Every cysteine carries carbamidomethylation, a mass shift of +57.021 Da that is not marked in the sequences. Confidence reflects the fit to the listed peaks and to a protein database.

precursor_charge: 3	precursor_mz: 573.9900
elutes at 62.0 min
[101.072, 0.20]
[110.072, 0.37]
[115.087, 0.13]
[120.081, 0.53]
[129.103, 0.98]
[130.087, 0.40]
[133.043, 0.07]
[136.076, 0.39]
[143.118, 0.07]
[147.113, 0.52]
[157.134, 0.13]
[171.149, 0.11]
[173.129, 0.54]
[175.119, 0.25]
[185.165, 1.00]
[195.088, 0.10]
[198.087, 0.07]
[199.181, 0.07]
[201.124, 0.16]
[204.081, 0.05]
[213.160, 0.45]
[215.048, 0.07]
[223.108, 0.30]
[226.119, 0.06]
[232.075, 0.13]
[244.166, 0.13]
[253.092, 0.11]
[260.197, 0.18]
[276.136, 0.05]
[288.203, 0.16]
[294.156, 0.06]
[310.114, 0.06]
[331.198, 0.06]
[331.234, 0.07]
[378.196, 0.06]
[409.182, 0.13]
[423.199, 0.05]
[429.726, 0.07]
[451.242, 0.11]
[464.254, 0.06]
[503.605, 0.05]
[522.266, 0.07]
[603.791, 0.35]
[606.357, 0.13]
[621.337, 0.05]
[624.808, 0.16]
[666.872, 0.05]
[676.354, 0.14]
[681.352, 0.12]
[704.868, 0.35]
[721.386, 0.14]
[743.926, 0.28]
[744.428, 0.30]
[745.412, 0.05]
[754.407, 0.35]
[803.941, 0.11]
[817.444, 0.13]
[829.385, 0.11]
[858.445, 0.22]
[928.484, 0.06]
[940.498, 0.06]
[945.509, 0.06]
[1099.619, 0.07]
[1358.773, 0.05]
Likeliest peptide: LVVGHDLKHDFQALK
Probability: 99%
Close rivals: none in contention
Elemental formula: C79H126N22O21
Precursor mass error: +0.8 ppm
Intensity explained: 58%
Bonds covered: 11 of 14
Protein match: Interferon-stimulated gene 20 kDa protein (ISG20, Q96AZ6)
Ions assigned: 147.113 [y1], 260.197 [y2], 331.234 [y3], 606.357 [y5], 721.386 [y6], 858.445 [y7], 429.726 [y7^2], 1099.619 [y9], 676.354 [y11^2], 704.868 [y12^2], 754.407 [y13^2], 803.941 [y14^2], 213.160 [b2], 621.337 [b6], 129.103 [y1-H2O], 130.087 [y1-NH3], 185.165 [a2], 195.088 [int GH], 253.092 [int HD], 276.136 [int FQ], 294.156 [int VGH], 310.114 [int GHD], 409.182 [int VGHD], 423.199 [int GHDL], 101.072 [Imm-Q], 110.072 [Imm-H], 120.081 [Imm-F]

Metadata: Taxonomy: Homo sapiens. Sample conditions: material: peripheral blood mononuclear cells; treatment: inflammatory stimulation plus dexamethasone; extract: nuclear proteins; method: Q Exactive LC-MS/MS. enzyme=trypsin. The fragments were produced by HCD.